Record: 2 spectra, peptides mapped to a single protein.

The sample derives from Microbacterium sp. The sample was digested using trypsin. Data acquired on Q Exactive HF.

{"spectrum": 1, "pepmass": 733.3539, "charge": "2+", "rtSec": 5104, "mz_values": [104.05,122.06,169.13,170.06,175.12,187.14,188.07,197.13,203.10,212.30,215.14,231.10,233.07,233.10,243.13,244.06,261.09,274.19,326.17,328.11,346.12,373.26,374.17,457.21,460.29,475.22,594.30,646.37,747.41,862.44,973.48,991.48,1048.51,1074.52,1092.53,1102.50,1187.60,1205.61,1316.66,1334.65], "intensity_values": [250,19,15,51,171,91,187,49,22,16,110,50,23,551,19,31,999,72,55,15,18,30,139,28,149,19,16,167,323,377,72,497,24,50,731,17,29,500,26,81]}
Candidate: MELTEDTWSVVR (confidence 0.99)
Peak labels:
ion	m/z
immonium M	104.05
y1	175.12
internal-LT-CO	187.14
internal-LT-H2O	197.13
internal-TE-CO	203.10
internal-LT	215.14
internal-TE	231.10
a2	233.10
internal-EL	243.13
b2	261.09
y2	274.19
internal-TED-H2O	328.11
internal-TED	346.12
y3	373.26
b3	374.17
b4-H2O	457.21
y4	460.29
b4	475.22
y10-H2O++	594.30
y5	646.37
y6	747.41
y7	862.44
y8-H2O	973.48
y8	991.48
y9-H2O	1074.52
y9	1092.53
y10-H2O	1187.60
y10	1205.61
y11-H2O	1316.66
y11	1334.65

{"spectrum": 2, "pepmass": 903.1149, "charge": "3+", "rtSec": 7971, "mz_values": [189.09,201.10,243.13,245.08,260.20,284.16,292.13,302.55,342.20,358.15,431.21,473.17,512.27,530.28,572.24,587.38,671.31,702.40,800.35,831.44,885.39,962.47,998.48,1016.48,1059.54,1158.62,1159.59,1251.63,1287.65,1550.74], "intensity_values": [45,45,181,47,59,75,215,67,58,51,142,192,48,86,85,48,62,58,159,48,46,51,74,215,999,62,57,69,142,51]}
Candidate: STLEVEDEIYQIEVPMEDVVEIK (confidence 0.99)
Peak labels:
ion	m/z
b2	189.09
internal-LE	243.13
internal-ED	245.08
y2	260.20
b3-H2O	284.16
internal-YQ	292.13
internal-LEV	342.20
internal-PME	358.15
b4	431.21
internal-PMED	473.17
b5-H2O	512.27
b5	530.28
internal-PMEDV	572.24
y5	587.38
internal-PMEDVV	671.31
y6	702.40
y7	831.44
b8-H2O	885.39
b9-H2O	998.48
b9	1016.48
y9	1059.54
y10	1158.62
y21-NH3++	1251.63
y11	1287.65

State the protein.
Transcription termination/antitermination protein NusG (nusG, A0AAJ5SHC6, Microbacterium maritypicum).

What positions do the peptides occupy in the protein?
STLEVEDEIYQIEVPMEDVVEIK (180-202), MELTEDTWSVVR (222-233).

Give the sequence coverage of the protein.
10%, that is 35 of 347 residues.